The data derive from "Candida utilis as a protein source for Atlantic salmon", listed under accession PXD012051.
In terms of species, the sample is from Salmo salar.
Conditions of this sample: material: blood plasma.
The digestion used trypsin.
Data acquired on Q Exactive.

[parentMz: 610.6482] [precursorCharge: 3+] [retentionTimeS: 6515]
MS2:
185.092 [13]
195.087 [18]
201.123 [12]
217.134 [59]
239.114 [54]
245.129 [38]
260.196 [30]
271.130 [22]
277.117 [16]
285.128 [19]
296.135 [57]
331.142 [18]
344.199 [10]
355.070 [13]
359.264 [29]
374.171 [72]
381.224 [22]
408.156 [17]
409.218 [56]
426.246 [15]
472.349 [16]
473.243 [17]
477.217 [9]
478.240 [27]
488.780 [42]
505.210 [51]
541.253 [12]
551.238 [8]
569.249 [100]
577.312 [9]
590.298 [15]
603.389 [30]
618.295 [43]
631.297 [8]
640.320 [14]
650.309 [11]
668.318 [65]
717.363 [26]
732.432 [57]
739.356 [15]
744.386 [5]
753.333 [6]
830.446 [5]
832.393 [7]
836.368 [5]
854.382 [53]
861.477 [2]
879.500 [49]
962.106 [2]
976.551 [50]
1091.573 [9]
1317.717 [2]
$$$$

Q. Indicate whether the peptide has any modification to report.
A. Affirmative: carbamidomethylation on C5.

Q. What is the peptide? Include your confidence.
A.
* THGIC(+57.02)VADPFEMIVLK (99%)

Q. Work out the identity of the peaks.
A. 195.087 = int HG, 217.134 = int PF-CO, 239.114 = b2, 245.129 = int PF, 260.196 = y2, 277.117 = int FE, 285.128 = b5 2+, 296.135 = b3, 331.142 = int GIC(+57.02), 344.199 = int MIV, 359.264 = y3, 374.171 = int PFE, 381.224 = a4, 408.156 = int FEM, 409.218 = b4, 472.349 = y4, 473.243 = int EMIV, 488.780 = y8 2+, 505.210 = int PFEM, 541.253 = a5, 551.238 = b5-H2O, 569.249 = b5, 603.389 = y5, 618.295 = int PFEMI, 640.320 = a6, 650.309 = b6-H2O, 668.318 = b6, 717.363 = int PFEMIV, 732.432 = y6, 739.356 = b7, 836.368 = b8-H2O, 854.382 = b8, 879.500 = y7, 976.551 = y8, 1091.573 = y9